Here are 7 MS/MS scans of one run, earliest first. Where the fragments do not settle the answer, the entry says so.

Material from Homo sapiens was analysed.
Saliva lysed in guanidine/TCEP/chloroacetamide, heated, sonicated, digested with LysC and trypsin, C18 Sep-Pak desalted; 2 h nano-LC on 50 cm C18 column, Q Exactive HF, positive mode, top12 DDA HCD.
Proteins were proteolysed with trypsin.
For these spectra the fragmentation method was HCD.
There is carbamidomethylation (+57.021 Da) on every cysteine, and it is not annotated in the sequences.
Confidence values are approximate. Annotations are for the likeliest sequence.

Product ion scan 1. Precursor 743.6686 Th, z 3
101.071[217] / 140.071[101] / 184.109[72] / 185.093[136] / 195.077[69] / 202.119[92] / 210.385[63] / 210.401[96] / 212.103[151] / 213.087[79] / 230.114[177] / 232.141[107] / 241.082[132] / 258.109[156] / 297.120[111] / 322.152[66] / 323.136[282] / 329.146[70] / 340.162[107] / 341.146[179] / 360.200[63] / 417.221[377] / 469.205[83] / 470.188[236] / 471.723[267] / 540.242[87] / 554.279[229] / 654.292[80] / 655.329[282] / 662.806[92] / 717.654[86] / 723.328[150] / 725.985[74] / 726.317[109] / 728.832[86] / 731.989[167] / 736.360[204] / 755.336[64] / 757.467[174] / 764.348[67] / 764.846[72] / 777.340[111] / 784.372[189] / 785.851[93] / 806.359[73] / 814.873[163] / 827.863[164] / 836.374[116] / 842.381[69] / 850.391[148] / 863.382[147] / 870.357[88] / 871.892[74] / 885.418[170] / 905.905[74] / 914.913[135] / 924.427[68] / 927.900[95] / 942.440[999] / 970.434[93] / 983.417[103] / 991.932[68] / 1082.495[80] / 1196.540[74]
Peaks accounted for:
m/z 232.141: y(2) +GR
m/z 360.200: y(3) +Q
m/z 417.221: y(4) +G
m/z 554.279: y(5) +H
m/z 655.329: y(6) +T
m/z 784.372: y(7) +E
m/z 885.418: y(8) +T
m/z 942.440: y(9) +G
m/z 471.723: y(9)²⁺
m/z 728.832: y(13)²⁺
m/z 785.851: y(14)²⁺ +N
m/z 836.374: y(15)²⁺ +T
m/z 871.892: y(16)²⁺ +A
m/z 230.114: b(2) +QT
m/z 924.427: y(9)-H2O
m/z 1082.495: y(10)-NH3
m/z 1196.540: y(11)-NH3
m/z 662.806: y(12)-NH3²⁺
m/z 777.340: y(14)-NH3²⁺
m/z 827.863: y(15)-NH3²⁺
m/z 863.382: y(16)-NH3²⁺
m/z 927.900: y(17)-NH3²⁺
m/z 991.932: y(18)-NH3²⁺
m/z 212.103: b(2)-H2O
m/z 213.087: b(2)-NH3
m/z 340.162: b(3)-H2O
m/z 341.146: b(3)-NH3
m/z 469.205: b(4)-H2O
m/z 470.188: b(4)-NH3
m/z 540.242: b(5)-H2O
m/z 755.336: b(7)-H2O
m/z 870.357: b(8)-H2O
m/z 101.071: a(1)
m/z 202.119: a(2)
m/z 258.109: QE internal
m/z 329.146: QEA internal
Top hit: QTQEATNDQNR(cit)GTETHGQGR
Match probability: 0.70
Next best: QTQEATNDQN(deam)RGTETHGQGR (prob. 0.15); QTQEATNDQ(deam)NRGTETHGQGR (prob. 0.15)
Localization is not certain.

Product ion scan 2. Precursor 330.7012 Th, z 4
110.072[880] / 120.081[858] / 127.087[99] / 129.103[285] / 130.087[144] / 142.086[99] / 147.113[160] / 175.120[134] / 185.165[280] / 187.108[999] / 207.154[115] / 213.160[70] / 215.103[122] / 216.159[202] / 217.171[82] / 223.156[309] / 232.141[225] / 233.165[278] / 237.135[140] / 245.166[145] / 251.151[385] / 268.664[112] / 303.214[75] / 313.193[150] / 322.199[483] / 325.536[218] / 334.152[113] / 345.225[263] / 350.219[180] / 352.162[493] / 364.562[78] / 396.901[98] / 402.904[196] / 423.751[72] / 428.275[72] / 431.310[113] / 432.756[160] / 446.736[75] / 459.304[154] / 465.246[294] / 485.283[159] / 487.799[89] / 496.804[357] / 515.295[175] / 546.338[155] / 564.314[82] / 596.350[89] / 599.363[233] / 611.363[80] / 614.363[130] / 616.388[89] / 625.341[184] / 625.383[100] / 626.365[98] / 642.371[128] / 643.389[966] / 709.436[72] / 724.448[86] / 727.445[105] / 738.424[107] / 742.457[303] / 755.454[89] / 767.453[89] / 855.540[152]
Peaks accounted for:
m/z 147.113: y(1) +K
m/z 431.310: y(3) +RK
m/z 216.159: y(3)²⁺
m/z 546.338: y(4) +D
m/z 643.389: y(5) +P
m/z 322.199: y(5)²⁺
m/z 742.457: y(6) +V
m/z 855.540: y(7) +L
m/z 428.275: y(7)²⁺
m/z 496.804: y(8)²⁺ +H
m/z 364.562: y(9)³⁺ +V
m/z 402.904: y(10)³⁺ +D
m/z 465.246: b(4)
m/z 129.103: y(1)-H2O
m/z 130.087: y(1)-NH3
m/z 625.383: y(5)-H2O
m/z 626.365: y(5)-NH3
m/z 313.193: y(5)-H2O²⁺
m/z 724.448: y(6)-H2O
m/z 487.799: y(8)-H2O²⁺
m/z 350.219: VHL internal
m/z 352.162: DVH internal
m/z 110.072: immonium H
Top hit: IDVHLVPDRKK
Match probability: 0.99
Mass error: +2.7 ppm
Bonds covered: 9 of 10

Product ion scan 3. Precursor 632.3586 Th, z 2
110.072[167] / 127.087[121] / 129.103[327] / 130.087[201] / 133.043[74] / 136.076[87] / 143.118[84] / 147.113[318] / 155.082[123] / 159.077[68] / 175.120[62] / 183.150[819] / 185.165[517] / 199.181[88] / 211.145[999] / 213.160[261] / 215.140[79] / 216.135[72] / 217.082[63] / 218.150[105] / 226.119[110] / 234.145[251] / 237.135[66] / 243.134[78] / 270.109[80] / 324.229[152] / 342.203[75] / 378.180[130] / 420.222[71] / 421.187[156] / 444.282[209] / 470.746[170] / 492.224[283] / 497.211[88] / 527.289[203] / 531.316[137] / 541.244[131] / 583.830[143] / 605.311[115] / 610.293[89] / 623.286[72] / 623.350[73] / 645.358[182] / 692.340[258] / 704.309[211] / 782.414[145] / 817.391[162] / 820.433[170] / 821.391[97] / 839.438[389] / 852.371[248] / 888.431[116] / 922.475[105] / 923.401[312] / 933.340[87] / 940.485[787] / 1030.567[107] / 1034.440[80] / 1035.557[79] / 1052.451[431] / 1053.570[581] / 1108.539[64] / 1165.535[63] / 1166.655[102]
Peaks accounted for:
m/z 147.113: y(1) +K
m/z 234.145: y(2) +S
m/z 444.282: y(4) +PL
m/z 531.316: y(5) +S
m/z 645.358: y(6) +N
m/z 782.414: y(7) +H
m/z 839.438: y(8) +G
m/z 420.222: y(8)²⁺
m/z 940.485: y(9) +T
m/z 470.746: y(9)²⁺
m/z 1053.570: y(10) +I
m/z 527.289: y(10)²⁺
m/z 1166.655: y(11) +L
m/z 583.830: y(11)²⁺
m/z 211.145: b(2) +PL
m/z 324.229: b(3) +I
m/z 820.433: b(8)
m/z 1030.567: b(10) +PL
m/z 129.103: y(1)-H2O
m/z 130.087: y(1)-NH3
m/z 216.135: y(2)-H2O
m/z 922.475: y(9)-H2O
m/z 1035.557: y(10)-H2O
m/z 183.150: a(2)
m/z 623.350: parent-H2O²⁺
m/z 159.077: TG internal
m/z 215.140: IT internal
m/z 110.072: immonium H
Top hit: PLITGHNSPLSK
Match probability: 0.99
Mass error: +3.4 ppm
Bonds covered: 10 of 11

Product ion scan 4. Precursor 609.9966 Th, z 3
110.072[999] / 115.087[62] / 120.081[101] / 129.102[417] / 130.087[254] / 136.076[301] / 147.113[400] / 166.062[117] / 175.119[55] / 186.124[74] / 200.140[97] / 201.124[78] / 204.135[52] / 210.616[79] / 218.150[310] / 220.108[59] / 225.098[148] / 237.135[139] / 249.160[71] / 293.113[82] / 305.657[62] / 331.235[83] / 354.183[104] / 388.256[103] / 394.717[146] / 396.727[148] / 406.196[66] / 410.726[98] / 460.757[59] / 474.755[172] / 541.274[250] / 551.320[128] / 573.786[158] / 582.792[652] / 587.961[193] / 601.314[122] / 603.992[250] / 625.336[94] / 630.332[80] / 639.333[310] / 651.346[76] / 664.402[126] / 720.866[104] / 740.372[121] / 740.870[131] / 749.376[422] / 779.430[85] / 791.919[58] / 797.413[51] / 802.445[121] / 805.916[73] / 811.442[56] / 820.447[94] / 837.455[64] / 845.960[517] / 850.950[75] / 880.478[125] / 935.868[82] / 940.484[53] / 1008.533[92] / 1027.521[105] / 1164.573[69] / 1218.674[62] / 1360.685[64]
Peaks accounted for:
m/z 147.113: y(1) +K
m/z 218.150: y(2) +A
m/z 331.235: y(3) +L
m/z 388.256: y(4) +G
m/z 551.320: y(5) +Y
m/z 664.402: y(6) +I
m/z 779.430: y(7) +D
m/z 880.478: y(8) +T
m/z 1008.533: y(9) +Q
m/z 1218.674: y(11) +PL
m/z 802.445: y(14)²⁺ +TRQ
m/z 845.960: y(15)²⁺ +S
m/z 225.098: b(2) +HS
m/z 305.657: b(5)²⁺ +TRQ
m/z 354.183: b(6)²⁺ +P
m/z 820.447: b(7) +L
m/z 410.726: b(7)²⁺
m/z 474.755: b(8)²⁺ +Q
m/z 1164.573: b(10) +TD
m/z 582.792: b(10)²⁺
m/z 639.333: b(11)²⁺ +I
m/z 720.866: b(12)²⁺ +Y
m/z 749.376: b(13)²⁺ +G
m/z 805.916: b(14)²⁺ +L
m/z 129.102: y(1)-H2O
m/z 130.087: y(1)-NH3
m/z 200.140: y(2)-H2O
m/z 201.124: y(2)-NH3
m/z 837.455: y(15)-NH3²⁺
m/z 573.786: b(10)-H2O²⁺
m/z 630.332: b(11)-H2O²⁺
m/z 740.372: b(13)-H2O²⁺
m/z 740.870: b(13)-NH3²⁺
m/z 797.413: b(14)-NH3²⁺
m/z 603.992: parent-H2O³⁺
m/z 110.072: immonium H
m/z 136.076: immonium Y
Top hit: HSTRQPLQTDIYGLAK
Match probability: 0.99
Mass error: +2.2 ppm
Bonds covered: 13 of 15

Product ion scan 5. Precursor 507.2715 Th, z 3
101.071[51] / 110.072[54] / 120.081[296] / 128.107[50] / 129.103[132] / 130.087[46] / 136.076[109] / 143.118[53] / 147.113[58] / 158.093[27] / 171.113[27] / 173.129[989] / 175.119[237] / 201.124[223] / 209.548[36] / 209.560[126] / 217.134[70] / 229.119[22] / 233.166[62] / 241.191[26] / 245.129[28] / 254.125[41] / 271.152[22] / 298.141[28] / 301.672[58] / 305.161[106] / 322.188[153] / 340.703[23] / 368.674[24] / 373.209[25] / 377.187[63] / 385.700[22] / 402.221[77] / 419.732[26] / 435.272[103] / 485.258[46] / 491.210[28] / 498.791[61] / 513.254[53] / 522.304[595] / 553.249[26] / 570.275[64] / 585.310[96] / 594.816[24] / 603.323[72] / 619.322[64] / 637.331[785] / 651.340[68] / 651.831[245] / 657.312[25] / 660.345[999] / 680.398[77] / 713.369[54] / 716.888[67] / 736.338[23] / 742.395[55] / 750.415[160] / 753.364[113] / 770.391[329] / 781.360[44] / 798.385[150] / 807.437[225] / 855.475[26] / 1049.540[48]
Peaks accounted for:
m/z 175.119: y(1) +R
m/z 322.188: y(2) +F
m/z 435.272: y(3) +L
m/z 522.304: y(4) +S
m/z 637.331: y(5) +D
m/z 750.415: y(6) +L
m/z 807.437: y(7) +G
m/z 1049.540: y(9) +NQ
m/z 603.323: y(10)²⁺ +R
m/z 660.345: y(11)²⁺ +N
m/z 716.888: y(12)²⁺ +L
m/z 201.124: b(2) +SL
m/z 585.310: b(5) +NRN
m/z 713.369: b(6) +Q
m/z 770.391: b(7) +G
m/z 385.700: b(7)²⁺
m/z 158.093: y(1)-NH3
m/z 305.161: y(2)-NH3
m/z 619.322: y(5)-H2O
m/z 594.816: y(10)-NH3²⁺
m/z 651.340: y(11)-H2O²⁺
m/z 651.831: y(11)-NH3²⁺
m/z 298.141: b(3)-NH3
m/z 753.364: b(7)-NH3
m/z 377.187: b(7)-NH3²⁺
m/z 173.129: a(2)
m/z 742.395: a(7)
m/z 143.118: GL-CO internal
m/z 171.113: GL internal
m/z 229.119: LD internal
m/z 271.152: NR internal
m/z 513.254: NRNQ internal
m/z 101.071: immonium Q
m/z 120.081: immonium F
Top hit: SLNRNQGLDSLFR
Match probability: 0.99
Mass error: +1.6 ppm
Bonds covered: 12 of 12

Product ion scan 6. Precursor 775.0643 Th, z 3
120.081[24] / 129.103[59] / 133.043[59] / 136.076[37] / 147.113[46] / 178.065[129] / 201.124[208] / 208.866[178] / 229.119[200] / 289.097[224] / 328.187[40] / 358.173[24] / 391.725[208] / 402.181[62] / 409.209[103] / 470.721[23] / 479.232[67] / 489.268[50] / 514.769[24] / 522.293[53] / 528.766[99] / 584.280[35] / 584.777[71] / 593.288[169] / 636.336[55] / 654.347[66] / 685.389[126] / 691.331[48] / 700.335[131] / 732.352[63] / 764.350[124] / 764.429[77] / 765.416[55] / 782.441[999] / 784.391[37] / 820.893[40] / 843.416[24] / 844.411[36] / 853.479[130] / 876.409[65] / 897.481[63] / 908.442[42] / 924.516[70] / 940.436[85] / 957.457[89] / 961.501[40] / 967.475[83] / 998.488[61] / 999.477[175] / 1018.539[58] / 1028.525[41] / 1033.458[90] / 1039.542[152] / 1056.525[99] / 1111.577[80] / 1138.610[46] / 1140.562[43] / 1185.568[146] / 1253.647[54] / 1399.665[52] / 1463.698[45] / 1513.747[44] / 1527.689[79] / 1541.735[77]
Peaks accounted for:
m/z 147.113: y(1) +K
m/z 489.268: y(4) +DLN
m/z 685.389: y(6) +PV
m/z 782.441: y(7) +P
m/z 391.725: y(7)²⁺
m/z 853.479: y(8) +A
m/z 924.516: y(9) +A
m/z 1039.542: y(10) +D
m/z 1138.610: y(11) +V
m/z 961.501: y(18)²⁺
m/z 289.097: b(2) +CQ
m/z 402.181: b(3) +L
m/z 843.416: b(7)
m/z 957.457: b(8) +N
m/z 479.232: b(8)²⁺
m/z 1056.525: b(9) +V
m/z 528.766: b(9)²⁺
m/z 1185.568: b(10) +E
m/z 593.288: b(10)²⁺
m/z 1399.665: b(12) +VD
m/z 700.335: b(12)²⁺
m/z 1541.735: b(14) +AA
m/z 129.103: y(1)-H2O
m/z 764.429: y(7)-H2O
m/z 765.416: y(7)-NH3
m/z 940.436: b(8)-NH3
m/z 470.721: b(8)-NH3²⁺
m/z 584.280: b(10)-H2O²⁺
m/z 584.777: b(10)-NH3²⁺
m/z 691.331: b(12)-H2O²⁺
m/z 133.043: a(1)
m/z 1028.525: a(9)
m/z 1513.747: a(14)
m/z 201.124: VE-CO internal
m/z 229.119: VE internal
m/z 328.187: VEV internal
m/z 409.209: PPVD internal
m/z 522.293: PPVDL internal
m/z 636.336: PPVDLN internal
Top hit: CQLGDRLNVEVDAAPPVDLNK
Match probability: 0.99
Mass error: +3.1 ppm
Bonds covered: 13 of 20

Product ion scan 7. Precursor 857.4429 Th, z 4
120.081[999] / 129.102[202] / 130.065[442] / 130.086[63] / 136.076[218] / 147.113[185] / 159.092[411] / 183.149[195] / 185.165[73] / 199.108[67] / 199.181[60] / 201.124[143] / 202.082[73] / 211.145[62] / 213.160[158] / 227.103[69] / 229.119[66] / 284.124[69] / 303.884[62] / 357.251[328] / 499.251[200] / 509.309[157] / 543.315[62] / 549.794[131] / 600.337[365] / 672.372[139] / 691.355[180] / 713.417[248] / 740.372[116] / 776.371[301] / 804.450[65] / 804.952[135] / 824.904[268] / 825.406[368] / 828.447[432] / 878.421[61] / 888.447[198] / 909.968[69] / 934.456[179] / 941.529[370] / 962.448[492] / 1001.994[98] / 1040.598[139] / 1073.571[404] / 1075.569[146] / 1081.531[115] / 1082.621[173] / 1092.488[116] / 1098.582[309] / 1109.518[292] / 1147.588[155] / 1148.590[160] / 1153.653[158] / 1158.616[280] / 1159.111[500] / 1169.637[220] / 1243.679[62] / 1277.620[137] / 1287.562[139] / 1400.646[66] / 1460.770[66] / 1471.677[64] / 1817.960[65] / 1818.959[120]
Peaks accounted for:
m/z 147.113: y(1) +K
m/z 357.251: y(3) +PI
m/z 543.315: y(5) +GE
m/z 600.337: y(6) +G
m/z 713.417: y(7) +L
m/z 828.447: y(8) +D
m/z 941.529: y(9) +I
m/z 1040.598: y(10) +V
m/z 1169.637: y(11) +E
m/z 1460.770: y(13) +YQ
m/z 1817.960: y(16) +PFI
m/z 129.102: y(1)-H2O
m/z 130.086: y(1)-NH3
m/z 776.371: b(7)-NH3
m/z 962.448: b(8)-NH3
m/z 1109.518: b(9)-NH3
m/z 1277.620: b(11)-NH3
m/z 183.149: PI-CO internal
m/z 185.165: VI-CO internal
m/z 199.108: EP-CO internal
m/z 201.124: EV-CO internal
m/z 202.082: NS internal
m/z 211.145: PI internal
m/z 213.160: VI internal
m/z 227.103: EP internal
m/z 229.119: EV internal
m/z 284.124: GEP internal
m/z 120.081: immonium F
m/z 136.076: immonium Y
m/z 159.092: immonium W
m/z 1818.959: y(16) iso1
Top hit: LHNLNSNWFPAGSK(carb)PFIYQEVIDLGGEPIK
Match probability: 0.60
Next best: (carb)-LHNLNSNWFPAGSKPFIYQEVIDLGGEPIK (prob. 0.30)
Localization is not certain.